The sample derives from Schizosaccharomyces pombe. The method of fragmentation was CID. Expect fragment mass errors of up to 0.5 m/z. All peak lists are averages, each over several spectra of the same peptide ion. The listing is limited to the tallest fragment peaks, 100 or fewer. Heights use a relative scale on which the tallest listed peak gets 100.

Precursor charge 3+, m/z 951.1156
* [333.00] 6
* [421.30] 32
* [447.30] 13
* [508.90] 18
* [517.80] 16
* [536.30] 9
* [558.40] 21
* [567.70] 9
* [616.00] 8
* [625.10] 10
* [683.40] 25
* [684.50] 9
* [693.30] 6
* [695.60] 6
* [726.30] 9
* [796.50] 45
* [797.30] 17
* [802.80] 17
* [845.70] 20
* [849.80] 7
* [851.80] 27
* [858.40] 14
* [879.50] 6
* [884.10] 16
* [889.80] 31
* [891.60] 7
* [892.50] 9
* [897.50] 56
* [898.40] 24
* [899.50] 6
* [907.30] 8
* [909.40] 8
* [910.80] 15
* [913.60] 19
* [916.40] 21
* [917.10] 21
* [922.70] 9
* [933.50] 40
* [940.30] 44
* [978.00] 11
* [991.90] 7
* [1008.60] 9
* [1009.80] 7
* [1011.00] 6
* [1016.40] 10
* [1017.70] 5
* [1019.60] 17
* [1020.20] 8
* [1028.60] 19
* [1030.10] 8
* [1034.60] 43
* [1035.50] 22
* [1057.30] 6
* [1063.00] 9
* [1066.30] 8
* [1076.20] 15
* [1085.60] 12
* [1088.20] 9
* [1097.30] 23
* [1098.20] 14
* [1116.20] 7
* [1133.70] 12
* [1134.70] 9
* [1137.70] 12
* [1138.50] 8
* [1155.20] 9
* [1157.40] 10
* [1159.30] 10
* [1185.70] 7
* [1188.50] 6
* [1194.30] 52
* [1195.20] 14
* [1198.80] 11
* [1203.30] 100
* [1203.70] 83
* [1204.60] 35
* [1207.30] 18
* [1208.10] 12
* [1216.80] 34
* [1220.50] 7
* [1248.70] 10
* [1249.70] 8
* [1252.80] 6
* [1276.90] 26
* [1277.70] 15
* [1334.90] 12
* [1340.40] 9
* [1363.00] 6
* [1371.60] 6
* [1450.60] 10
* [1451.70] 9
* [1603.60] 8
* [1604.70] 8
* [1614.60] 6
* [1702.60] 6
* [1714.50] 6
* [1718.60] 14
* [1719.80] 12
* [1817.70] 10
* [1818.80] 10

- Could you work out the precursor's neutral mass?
  That works out to 2850.325 Da: (m/z − 1.00728) × 3.

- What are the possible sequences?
  NANFPDHLVETYSDDVHTLFDVFR - high, 99%

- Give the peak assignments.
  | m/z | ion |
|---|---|
| 421.30 | y3 |
| 447.30 | b4 |
| 517.80 | y8++ |
| 536.30 | y4 |
| 625.10 | y10++ |
| 683.40 | y5 |
| 684.50 | y5 iso1 |
| 796.50 | y6 |
| 802.80 | b14++ or y20+++ |
| 858.40 | y14++ |
| 879.50 | y7-H2O |
| 889.80 | y22+++ |
| 891.60 | b8-H2O |
| 897.50 | y7 |
| 898.40 | y7 iso1 |
| 913.60 | y15-H2O++ or y23+++ |
| 922.70 | y15++ |
| 978.00 | b17++ |
| 1008.60 | b9 |
| 1019.60 | b18-H2O++ or y17-H2O++ |
| 1028.60 | y17++ or b18++ |
| 1034.60 | y8 |
| 1035.50 | y8 iso1 |
| 1076.20 | b19-H2O++ |
| 1088.20 | y18-H2O++ |
| 1097.30 | y18++ |
| 1133.70 | y9 |
| 1134.70 | y9 iso1 |
| 1137.70 | b10 |
| 1138.50 | b10 iso1 |
| 1194.30 | y20-H2O++ |
| 1203.30 | y20++ |
| 1207.30 | b21-H2O++ |
| 1248.70 | y10 |
| 1249.70 | y10 iso1 |
| 1276.90 | y21++ |
| 1450.60 | y12 |
| 1451.70 | y12 iso1 |
| 1603.60 | b14 |
| 1604.70 | b14 iso1 |
| 1817.70 | b16 |
| 1818.80 | b16 iso1 |